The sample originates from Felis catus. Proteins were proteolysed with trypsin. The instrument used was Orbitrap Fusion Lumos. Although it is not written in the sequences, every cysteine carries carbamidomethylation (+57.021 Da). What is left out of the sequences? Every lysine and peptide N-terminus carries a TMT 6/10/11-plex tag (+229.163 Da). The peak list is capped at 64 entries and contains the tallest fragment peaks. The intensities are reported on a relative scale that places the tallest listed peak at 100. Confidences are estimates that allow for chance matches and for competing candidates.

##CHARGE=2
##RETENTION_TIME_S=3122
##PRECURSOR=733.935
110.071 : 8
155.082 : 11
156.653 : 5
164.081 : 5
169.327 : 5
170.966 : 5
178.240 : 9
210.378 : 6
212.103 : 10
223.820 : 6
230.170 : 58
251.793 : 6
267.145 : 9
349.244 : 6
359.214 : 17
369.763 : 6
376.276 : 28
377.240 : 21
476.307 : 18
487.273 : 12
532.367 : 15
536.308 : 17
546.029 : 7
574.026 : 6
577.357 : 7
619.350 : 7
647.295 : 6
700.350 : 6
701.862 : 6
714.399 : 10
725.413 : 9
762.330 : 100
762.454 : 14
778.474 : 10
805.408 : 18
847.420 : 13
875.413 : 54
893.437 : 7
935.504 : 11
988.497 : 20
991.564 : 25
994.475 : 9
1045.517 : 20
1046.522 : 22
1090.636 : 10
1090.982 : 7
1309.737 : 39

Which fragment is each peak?
m/z 376.28: y1
m/z 532.37: y3
m/z 762.45: y5
m/z 991.56: y7
m/z 1090.64: y8
m/z 377.24: b1
m/z 476.31: b2
m/z 577.36: b3
m/z 935.50: b6
m/z 349.24: a1
m/z 230.17: tag ion

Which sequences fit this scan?
FVTQTEGVK
Match probability: 0.99

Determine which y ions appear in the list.
y1, y3, y5, y7 and y8.

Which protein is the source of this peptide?
Vitellogenin domain-containing protein (APOB, A0ABI7X5H2), residues 1030 to 1038.